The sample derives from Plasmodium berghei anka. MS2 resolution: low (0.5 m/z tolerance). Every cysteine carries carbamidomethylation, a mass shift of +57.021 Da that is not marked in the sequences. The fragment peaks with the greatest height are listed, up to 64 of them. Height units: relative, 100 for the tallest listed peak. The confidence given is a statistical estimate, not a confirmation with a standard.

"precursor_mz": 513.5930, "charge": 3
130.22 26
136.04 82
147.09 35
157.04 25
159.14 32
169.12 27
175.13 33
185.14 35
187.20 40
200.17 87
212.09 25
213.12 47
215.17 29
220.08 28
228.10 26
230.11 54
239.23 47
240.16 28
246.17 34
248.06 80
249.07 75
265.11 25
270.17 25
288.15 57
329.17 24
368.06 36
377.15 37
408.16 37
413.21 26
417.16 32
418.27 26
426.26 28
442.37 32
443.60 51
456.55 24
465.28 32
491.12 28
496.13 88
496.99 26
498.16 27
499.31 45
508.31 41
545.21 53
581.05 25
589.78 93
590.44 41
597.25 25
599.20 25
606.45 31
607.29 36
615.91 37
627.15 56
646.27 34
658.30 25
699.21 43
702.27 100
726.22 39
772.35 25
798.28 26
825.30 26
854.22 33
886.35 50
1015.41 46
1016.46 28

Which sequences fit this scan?
1. SCIYENNIKEIR	0.99

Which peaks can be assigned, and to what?
136.04 immonium Y
157.04 y1-H2O+
175.13 y1+
220.08 a2+
248.06 b2+
270.17 y2-H2O+
288.15 y2+
417.16 y3+
443.60 y7++
498.16 b8++
508.31 y8++
545.21 y4+
589.78 y9++
646.27 y10++
658.30 y5+
726.22 y11++
772.35 y6+
886.35 y7+
1015.41 y8+
1016.46 y8+ 13C

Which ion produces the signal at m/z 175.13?
Peak m/z 175.13 -> y1+: the last residue (R), charge 1+.

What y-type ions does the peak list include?
y1, y2, y3, y4, y5, y6, y7, y8, y9, y10 and y11.

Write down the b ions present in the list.
b2 and b8.